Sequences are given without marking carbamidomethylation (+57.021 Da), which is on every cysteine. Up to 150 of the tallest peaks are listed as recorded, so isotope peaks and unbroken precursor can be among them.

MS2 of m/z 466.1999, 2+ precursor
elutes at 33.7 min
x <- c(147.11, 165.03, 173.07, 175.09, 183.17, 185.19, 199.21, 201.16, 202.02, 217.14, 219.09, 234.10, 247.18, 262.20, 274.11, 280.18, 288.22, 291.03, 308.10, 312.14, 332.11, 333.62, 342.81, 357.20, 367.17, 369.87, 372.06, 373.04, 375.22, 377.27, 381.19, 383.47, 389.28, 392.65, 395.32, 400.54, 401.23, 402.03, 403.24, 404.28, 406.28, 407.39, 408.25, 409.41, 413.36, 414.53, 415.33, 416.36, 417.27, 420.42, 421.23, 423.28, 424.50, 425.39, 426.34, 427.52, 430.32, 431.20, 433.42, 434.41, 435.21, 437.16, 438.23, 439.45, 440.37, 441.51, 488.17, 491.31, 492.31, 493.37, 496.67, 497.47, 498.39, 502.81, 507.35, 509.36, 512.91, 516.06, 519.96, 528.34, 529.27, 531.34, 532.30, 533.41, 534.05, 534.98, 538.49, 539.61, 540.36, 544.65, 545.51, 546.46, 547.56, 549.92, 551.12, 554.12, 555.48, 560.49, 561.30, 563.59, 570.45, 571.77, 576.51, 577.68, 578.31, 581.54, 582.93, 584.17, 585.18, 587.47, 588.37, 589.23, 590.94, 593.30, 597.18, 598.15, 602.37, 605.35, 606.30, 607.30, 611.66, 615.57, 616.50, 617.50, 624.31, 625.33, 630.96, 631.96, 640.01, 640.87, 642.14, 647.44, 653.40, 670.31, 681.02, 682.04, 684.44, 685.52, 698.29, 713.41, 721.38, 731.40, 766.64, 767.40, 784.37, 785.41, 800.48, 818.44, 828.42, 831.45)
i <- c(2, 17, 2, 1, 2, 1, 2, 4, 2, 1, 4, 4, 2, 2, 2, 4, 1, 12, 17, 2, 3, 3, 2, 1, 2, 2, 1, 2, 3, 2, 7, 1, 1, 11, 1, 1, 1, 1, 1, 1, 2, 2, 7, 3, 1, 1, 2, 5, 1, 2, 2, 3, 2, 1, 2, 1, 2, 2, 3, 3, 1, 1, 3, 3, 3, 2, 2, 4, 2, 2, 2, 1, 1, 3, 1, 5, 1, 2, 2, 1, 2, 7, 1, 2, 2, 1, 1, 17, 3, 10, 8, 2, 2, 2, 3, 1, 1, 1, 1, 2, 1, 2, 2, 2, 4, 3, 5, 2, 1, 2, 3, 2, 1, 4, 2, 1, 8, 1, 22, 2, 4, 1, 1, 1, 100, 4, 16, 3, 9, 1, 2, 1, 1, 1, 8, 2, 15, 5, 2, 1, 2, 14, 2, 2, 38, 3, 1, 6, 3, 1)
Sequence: FCS[+27.9949]QFSK
Certainty: probable, 90%
PTMs: formylation on S3; Calculated mass: 930.3906 Da; Mass error: -5.7 ppm
Ion assignments:
  234.10 y2
  381.19 y3
  509.36 y4
  624.31 y5
  784.37 y6
  392.65 y6^2+
  308.10 b2
  423.28 b3
  551.12 b4
  491.31 y4-H2O
  606.30 y5-H2O
  280.18 a2
  625.33 y5 isotope

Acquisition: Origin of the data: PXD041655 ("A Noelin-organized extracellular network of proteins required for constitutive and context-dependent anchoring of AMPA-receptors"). Species listed for the study: Mus musculus and Rattus norvegicus. Conditions of this sample: method: Orbitrap Elite, nanoLC-MS/MS, CID top-10, positive; genotype: wild type; treatment: affinity purification with anti-His-tag antibody. Protease: trypsin. Fragmentation = CID. Fragment masses are of low resolution, good to about 0.5 m/z.